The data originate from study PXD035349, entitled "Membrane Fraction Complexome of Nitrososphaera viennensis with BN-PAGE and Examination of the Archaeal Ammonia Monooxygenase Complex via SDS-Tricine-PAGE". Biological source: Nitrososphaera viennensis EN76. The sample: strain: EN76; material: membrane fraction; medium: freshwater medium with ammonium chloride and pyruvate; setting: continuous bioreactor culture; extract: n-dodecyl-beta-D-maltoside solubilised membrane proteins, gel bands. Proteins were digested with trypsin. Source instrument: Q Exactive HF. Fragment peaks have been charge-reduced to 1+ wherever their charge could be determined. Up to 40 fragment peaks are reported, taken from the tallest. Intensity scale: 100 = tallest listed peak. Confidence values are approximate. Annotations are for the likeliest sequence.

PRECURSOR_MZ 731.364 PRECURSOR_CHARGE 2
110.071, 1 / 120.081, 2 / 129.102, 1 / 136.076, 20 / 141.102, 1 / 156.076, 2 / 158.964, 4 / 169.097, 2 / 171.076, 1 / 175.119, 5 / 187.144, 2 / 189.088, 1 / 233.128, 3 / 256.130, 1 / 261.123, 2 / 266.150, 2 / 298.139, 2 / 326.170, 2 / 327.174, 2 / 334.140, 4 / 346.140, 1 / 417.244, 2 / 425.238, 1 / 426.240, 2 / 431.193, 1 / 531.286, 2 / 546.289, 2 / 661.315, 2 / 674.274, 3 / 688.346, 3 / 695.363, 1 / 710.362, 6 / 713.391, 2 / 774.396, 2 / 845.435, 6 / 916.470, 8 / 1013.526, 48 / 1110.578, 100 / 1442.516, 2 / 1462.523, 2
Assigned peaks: 136.076 (imm(Y)), 141.102 (internal PA-CO), 169.097 (internal PA), 171.076 (b2-H2O+), 175.119 (y1+), 189.088 (b2+), 233.128 (internal YP-CO), 261.123 (internal YP), 266.150 (internal PPA), 334.140 (b3-H2O+), 417.244 (y3+), 431.193 (b4-H2O+), 546.289 (y4+), 661.315 (y5+), 774.396 (y6+), 845.435 (y7+), 916.470 (y8+), 1013.526 (y9+), 1110.578 (y10+)
Ranked matches:
#1 STYPPAALDELER, 0.99
Modified residues: none; Molecular formula: C64H100N16O23; Calculated monoisotopic mass: 1460.7147 Da; Explained intensity: 83%; Bonds covered: 10 of 12; Residues the ladder does not order: S1-T2, L11-E12